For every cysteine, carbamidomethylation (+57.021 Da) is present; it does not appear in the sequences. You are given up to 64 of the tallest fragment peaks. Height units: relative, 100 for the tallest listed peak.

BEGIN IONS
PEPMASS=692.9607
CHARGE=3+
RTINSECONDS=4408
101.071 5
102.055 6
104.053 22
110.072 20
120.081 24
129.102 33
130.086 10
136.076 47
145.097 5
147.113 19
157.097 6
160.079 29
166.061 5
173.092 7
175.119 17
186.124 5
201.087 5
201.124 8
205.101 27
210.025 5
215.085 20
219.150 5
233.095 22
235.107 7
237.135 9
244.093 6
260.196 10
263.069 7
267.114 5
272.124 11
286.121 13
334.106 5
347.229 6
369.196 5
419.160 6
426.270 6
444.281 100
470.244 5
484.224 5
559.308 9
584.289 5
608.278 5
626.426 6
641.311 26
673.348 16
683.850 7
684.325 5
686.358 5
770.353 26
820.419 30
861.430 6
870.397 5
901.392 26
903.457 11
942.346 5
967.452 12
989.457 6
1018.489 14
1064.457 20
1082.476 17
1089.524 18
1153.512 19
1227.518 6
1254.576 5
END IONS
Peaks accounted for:
y1 +R: 175.119
y3 +GH: 369.196
y4 +T: 470.244
y5 +N: 584.289
y6 +G: 641.311
y7 +E: 770.353
y8 +M: 901.392
y9 +Y: 1064.457
y10 +Y: 1227.518
b2 +VG: 157.097
b3 +D: 272.124
a2: 129.102
imm(E): 102.055
imm(M): 104.053
imm(H): 110.072
imm(F): 120.081
imm(Y): 136.076
Proposed peptide: VGDFNESTYYMEGNTGHR (prob. 0.99)
Modifications: none | Formula: C88H125N25O32S | Precursor mass error: -1.9 ppm | Backbone bonds with an ion: 11 of 17 | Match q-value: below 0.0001 | Residues the ladder does not order: V1-G2, F4-T8, G16-H17

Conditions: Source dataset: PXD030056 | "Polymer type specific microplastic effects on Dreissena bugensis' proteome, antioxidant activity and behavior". The sample analysed here came from Dreissena rostriformis bugensis. Recorded for this sample: material: digestive gland. The protein sample was treated with trypsin for digestion. Note that the instrument was Q Exactive HF-X.